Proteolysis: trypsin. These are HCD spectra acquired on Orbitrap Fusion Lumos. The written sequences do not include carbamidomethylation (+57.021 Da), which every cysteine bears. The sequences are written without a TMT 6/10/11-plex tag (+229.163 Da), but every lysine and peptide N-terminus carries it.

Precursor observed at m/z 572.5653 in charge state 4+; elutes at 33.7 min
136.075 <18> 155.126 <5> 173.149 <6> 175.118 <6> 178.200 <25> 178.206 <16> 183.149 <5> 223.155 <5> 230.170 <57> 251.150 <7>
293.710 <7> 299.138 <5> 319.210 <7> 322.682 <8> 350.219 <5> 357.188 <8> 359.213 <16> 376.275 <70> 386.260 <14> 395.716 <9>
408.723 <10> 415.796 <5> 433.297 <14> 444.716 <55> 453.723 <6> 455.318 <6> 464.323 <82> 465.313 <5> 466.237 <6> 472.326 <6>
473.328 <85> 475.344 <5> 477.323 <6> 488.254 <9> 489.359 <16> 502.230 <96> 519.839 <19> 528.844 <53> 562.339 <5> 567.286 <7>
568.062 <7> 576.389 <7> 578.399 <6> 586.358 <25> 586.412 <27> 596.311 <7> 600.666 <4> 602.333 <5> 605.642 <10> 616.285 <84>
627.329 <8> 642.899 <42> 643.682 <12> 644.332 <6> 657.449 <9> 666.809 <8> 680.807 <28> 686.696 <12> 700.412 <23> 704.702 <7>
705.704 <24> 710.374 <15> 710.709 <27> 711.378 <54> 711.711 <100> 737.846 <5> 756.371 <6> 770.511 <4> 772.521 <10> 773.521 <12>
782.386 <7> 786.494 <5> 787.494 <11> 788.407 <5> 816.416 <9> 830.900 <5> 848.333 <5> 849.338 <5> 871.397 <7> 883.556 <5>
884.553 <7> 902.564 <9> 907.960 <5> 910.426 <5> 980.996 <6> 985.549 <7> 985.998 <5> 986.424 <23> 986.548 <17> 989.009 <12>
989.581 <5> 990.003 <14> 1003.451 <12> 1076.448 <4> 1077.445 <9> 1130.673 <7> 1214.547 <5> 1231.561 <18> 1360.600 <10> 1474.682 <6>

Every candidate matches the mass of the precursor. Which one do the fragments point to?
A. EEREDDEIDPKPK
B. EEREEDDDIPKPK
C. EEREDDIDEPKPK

(C)

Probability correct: 99%
Interpreted peaks:
intact tag: 230.170
b3^2: 322.682
b1: 359.213
y1: 376.275
y3^2: 415.796
b5^2: 444.716
y2-H2O: 455.318
y4^2: 464.323
y2: 473.328
b2: 488.254
b6^2: 502.230
y5-H2O^2: 519.839
y5^2: 528.844
precursor-H2O^4: 568.062
y6^2: 586.358
y11^3: 600.666
b11^3: 605.642
b8^2: 616.285
b3-NH3: 627.329
y7^2: 642.899
y12^3: 643.682
b9^2: 680.807
y8^2: 700.412
b4-NH3: 756.371
b5-NH3: 871.397
b11^2: 907.960
b6-NH3: 986.424
b6: 1003.451
b8-NH3: 1214.547
b8: 1231.561
b9: 1360.600